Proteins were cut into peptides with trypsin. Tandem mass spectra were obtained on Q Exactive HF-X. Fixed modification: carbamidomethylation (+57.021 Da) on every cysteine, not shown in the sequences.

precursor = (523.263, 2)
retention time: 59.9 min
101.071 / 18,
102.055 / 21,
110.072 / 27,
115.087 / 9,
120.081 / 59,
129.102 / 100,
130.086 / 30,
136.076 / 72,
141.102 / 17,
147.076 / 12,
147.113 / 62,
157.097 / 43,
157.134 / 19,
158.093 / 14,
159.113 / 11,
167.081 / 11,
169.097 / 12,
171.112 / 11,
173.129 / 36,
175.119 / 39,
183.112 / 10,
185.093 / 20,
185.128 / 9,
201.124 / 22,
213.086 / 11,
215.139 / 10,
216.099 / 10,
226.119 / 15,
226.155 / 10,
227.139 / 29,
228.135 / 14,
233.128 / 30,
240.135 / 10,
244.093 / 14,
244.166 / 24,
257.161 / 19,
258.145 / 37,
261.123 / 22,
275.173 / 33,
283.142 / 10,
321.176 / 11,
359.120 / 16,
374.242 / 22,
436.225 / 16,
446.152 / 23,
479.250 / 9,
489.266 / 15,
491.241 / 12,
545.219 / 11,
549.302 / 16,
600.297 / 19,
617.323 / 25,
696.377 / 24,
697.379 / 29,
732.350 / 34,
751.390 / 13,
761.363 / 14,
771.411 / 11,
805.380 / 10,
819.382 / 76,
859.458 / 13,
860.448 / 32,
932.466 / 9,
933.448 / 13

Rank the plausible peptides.
[+42.0106]-ALSDQDVQK
Match probability: 0.99

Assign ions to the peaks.
129.102 y1-18, 819.382 y7, 147.113 y1, 258.145 y2-17, 732.350 y6, 275.173 y2, 130.086 y1-17, 227.139 b2, 617.323 y5, 446.152 internal SDQD, 374.242 y3, 600.297 y5-17, 257.161 y2-18, 101.071 imm. Q, 359.120 internal DQD, 489.266 y4, 932.466 y8